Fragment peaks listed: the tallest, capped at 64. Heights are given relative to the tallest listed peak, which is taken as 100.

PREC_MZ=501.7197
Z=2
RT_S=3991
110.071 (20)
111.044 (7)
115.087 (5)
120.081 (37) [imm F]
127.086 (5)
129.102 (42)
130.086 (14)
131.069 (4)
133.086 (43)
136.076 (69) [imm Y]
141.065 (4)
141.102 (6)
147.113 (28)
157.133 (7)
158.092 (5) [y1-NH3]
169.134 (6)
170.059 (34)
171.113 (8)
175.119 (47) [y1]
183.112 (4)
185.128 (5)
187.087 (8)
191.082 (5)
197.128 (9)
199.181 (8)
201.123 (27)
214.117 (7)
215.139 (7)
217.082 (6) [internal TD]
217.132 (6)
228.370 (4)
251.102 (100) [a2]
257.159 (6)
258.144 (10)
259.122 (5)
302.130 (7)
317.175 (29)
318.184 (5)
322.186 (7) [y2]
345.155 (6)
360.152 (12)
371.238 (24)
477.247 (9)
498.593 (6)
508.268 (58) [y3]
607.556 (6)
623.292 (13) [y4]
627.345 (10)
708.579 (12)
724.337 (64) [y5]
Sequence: DYTDWFR (confidence 98%)
Mods: none
Molecular formula: C47H59N11O14
Bond coverage: 5 of 6
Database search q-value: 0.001
From protein: Tetraspanin (410821, A0A7M7GZ62)
Protein's organism: Apis mellifera
Neutral mass: 1001.425 Da
Order not shown by the fragments: D1-Y2

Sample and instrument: The sample originates from Apis mellifera. The protease used was trypsin. Spectra from Q Exactive.